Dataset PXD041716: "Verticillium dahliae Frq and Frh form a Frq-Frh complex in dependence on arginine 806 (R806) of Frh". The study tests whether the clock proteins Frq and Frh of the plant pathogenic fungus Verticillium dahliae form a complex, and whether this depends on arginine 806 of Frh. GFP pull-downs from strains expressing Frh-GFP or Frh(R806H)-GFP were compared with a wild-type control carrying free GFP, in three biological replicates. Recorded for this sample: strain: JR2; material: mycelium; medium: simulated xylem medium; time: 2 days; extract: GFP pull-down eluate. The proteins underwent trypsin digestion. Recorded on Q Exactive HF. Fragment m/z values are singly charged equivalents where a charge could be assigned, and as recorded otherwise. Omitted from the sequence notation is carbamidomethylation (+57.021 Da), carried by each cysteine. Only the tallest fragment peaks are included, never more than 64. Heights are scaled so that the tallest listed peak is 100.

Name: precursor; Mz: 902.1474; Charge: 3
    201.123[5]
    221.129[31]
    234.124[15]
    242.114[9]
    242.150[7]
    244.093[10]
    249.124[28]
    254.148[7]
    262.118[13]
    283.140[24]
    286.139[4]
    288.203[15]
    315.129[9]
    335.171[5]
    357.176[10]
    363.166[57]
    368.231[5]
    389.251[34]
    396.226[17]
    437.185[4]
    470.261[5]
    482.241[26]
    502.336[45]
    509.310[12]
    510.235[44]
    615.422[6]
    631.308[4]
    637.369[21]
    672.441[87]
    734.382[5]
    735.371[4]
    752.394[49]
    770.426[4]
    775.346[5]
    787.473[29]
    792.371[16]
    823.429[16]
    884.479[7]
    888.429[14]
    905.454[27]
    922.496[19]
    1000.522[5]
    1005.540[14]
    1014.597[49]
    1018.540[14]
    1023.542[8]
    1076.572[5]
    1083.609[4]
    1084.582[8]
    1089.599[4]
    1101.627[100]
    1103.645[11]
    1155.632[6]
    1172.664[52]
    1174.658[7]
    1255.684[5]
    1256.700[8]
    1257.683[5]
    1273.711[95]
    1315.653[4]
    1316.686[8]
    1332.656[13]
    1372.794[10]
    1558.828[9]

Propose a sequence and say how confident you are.
1. TFNFPGQILQDAVTASLNDGILTIR - very high

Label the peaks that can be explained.
288.203 (y_2), 389.251 (y_3), 502.336 (y_4), 615.422 (y_5), 672.441 (y_6), 787.473 (y_7), 1014.597 (y_9), 1101.627 (y_10), 1172.664 (y_11), 1273.711 (y_12), 1372.794 (y_13), 249.124 (b_2), 363.166 (b_3), 510.235 (b_4), 792.371 (b_7), 905.454 (b_8), 1018.540 (b_9), 1332.656 (b_12), 884.479 (y_8-17), 1083.609 (y_10-18), 1155.632 (y_11-17), 1089.599 (y_21-17(2+)), 775.346 (b_7-17), 888.429 (b_8-17), 1000.522 (b_9-18), 221.129 (a_2), 335.171 (a_3), 482.241 (a_4), 201.123 (VT internal), 234.124 (FN-28 internal), 242.150 (QI internal), 244.093 (QD internal), 262.118 (FN internal), 283.140 (PGQ internal), 286.139 (DAV internal), 315.129 (QDA internal), 357.176 (LQD internal), 396.226 (PGQI internal), 470.261 (ILQD internal), 509.310 (PGQIL internal), 637.369 (PGQILQ internal)

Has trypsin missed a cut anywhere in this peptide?
None present.